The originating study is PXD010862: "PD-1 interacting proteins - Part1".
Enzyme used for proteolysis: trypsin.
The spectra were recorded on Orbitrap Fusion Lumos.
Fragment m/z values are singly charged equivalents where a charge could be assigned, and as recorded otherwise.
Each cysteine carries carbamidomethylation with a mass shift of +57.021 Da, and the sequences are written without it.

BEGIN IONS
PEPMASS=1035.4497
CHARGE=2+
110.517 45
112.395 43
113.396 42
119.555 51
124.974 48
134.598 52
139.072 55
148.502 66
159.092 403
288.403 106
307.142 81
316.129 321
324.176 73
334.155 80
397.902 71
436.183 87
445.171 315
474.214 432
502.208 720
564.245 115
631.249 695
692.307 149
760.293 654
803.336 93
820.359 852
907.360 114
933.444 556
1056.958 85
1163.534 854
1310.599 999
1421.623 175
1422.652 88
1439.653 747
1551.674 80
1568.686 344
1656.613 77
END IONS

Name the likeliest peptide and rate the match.
(-17.03)-QGFWEEFETLQQQECK
Conf.: secure
Other possibilities: n/a

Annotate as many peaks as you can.
159.092 (imm(W)), 307.142 (y(2)), 316.129 (b(3)), 334.155 (internal FW), 436.183 (y(3)), 445.171 (internal WEE), 474.214 (a(4)), 502.208 (b(4)), 564.245 (y(4)), 631.249 (b(5)), 692.307 (y(5)), 760.293 (b(6)), 803.336 (y(6)-NH3), 820.359 (y(6)), 907.360 (b(7)), 933.444 (y(7)), 1163.534 (y(9)), 1310.599 (y(10)), 1421.623 (y(11)-H2O), 1439.653 (y(11)), 1551.674 (y(12)-NH3), 1568.686 (y(12))